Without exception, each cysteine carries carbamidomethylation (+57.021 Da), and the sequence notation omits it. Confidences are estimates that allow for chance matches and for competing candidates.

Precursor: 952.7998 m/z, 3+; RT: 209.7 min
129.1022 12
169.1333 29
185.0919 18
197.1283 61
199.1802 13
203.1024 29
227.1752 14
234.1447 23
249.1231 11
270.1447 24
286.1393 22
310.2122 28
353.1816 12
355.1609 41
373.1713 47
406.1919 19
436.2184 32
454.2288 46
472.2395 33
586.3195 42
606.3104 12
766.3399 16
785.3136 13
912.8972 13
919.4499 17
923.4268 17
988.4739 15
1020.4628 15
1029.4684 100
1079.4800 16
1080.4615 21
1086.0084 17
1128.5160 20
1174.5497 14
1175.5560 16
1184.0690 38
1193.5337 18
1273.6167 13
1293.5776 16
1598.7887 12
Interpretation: TTTSVPVLPN[Deamidated]SCPLDVSHAICSIGDSK
Reliability: fairly confident, 90%
Modifications: deamidation on N10
Precursor error: +3.3 ppm
Matched intensity: 61%
Cleavages seen: 12 of 26
From protein: Calicin (CCIN, Q13939)
Position in protein: 500-526
Peak annotations: 1029.4684 y19 2+; 197.1283 VP internal; 373.1713 b4-H2O; 1184.0690 y22 2+; 472.2395 b5-H2O; 203.1024 b2; 169.1333 VP-CO internal; 310.2122 PVL internal; 234.1447 y2; 286.1393 b3-H2O; 406.1919 y4; 185.0919 b2-H2O; 1086.0084 y20 2+; 923.4268 y17 2+; 766.3399 y7; 1175.5560 y22-NH3 2+; 1020.4628 y19-H2O 2+; 1174.5497 y11; 1273.6167 y12; 606.3104 y6; 129.1022 y1-H2O; 1598.7887 y15

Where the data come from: Source organism: Homo sapiens. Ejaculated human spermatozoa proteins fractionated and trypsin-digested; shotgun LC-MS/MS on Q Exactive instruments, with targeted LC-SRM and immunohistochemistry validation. The sample: material: ejaculated spermatozoa. enzyme=trypsin. Ions fragmented via HCD.